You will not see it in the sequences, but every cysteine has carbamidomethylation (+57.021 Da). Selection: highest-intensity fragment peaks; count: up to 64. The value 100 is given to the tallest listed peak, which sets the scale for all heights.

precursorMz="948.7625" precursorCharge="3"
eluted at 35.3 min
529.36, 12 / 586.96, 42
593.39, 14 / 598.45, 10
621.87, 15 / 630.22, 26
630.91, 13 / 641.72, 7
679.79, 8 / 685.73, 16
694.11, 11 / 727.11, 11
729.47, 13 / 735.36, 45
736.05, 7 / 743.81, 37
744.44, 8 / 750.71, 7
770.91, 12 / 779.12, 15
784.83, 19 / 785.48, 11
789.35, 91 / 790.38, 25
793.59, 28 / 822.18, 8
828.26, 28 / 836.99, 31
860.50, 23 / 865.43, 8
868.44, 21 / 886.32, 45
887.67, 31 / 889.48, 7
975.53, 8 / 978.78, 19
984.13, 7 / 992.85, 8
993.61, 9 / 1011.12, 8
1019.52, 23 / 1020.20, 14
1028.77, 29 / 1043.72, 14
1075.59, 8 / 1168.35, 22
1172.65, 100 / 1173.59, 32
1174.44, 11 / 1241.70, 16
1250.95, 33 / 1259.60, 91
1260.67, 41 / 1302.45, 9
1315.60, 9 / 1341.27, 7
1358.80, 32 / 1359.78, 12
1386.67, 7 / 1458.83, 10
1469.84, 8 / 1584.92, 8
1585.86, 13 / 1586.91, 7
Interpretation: QSEPNSMDKNAGQVVSPQSAPACAENK
ID confidence: 90%
Modifications: only the fixed ones
Formula: C114H186N36O45S2
Monoisotopic mass: 2843.2814 Da
Precursor error: -5.5 ppm
Explained intensity: 57%
Bonds covered: 10 of 26
Measured neutral mass: 2843.266 Da
Residues the ladder does not order: Q1-S2, P4-D8, K9-A11, G12-Q13, V15-S16, Q18-S19, P21-K27
Interpreted peaks: [(1172.65, "y11"), (789.35, "y7"), (1259.60, "y12 or b12"), (586.96, "y11^2+"), (743.81, "b14^2+"), (1250.95, "y24^2+"), (1358.80, "y26^2+ or y13"), (1173.59, "y11 iso1"), (836.99, "b16^2+"), (1028.77, "b20^2+"), (793.59, "y15^2+ or b15^2+"), (630.22, "b12^2+ or y12^2+"), (790.38, "y7 iso1"), (860.50, "y8"), (1019.52, "b20-H2O^2+"), (978.78, "y19^2+"), (729.47, "y14^2+"), (1585.86, "y15 or b15"), (1315.60, "y25^2+"), (679.79, "y13^2+"), (1075.59, "y10"), (822.18, "y16^2+"), (992.85, "b19^2+"), (984.13, "b19-H2O^2+"), (889.48, "b8")]

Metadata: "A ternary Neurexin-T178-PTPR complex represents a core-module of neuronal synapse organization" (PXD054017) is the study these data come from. The study's record names Mus musculus and Rattus norvegicus. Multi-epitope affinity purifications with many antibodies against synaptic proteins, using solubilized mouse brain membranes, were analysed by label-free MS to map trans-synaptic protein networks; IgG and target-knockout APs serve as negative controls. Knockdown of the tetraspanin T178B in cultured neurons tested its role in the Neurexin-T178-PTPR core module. Recorded for this sample: material: brain membrane fraction; treatment: affinity purification with anti-TAFA2; method: Orbitrap Elite, CID top10. Cleaved with trypsin. The spectra were recorded with CID fragmentation. Fragments were measured at unit resolution, so match them within 0.5 m/z.